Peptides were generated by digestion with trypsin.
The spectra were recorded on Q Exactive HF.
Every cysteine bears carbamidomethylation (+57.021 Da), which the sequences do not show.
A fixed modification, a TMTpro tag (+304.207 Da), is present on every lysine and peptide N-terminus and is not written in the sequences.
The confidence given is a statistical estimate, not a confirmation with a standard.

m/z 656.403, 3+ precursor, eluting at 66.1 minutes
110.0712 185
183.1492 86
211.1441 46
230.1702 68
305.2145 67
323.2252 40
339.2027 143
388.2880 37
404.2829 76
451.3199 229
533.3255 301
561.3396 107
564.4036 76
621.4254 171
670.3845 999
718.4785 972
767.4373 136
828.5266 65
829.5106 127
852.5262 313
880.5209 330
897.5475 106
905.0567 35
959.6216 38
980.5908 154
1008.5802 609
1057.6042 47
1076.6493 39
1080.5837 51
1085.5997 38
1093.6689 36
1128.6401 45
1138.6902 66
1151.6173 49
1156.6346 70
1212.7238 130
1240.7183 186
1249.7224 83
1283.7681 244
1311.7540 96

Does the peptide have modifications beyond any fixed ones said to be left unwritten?
None to report.

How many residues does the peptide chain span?
12 residues.

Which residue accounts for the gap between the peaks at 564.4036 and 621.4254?
They sit 57.0218 apart, and that matches glycine (G) (residue mass 57.0215).

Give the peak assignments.
y1 +K 451.3199, y2 +L 564.4036, y3 +G 621.4254, y4 +P 718.4785, y6 +LQ 959.6216, b1 +V 404.2829, b2 +E 533.3255, b3 +H 670.3845, b4 +P 767.4373, b5 +L 880.5209, b6 +Q 1008.5802, b7^2 +L 561.3396, b8 +Q 1249.7224, y5-17 829.5106, a5 852.5262, a6 980.5908, internal PL-28 183.1492, internal PL 211.1441, internal PLQ 339.2027, imm(H) 110.0712, whole tag 305.2145

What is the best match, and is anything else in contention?
VEHPLQLQPGLK (high, 99%)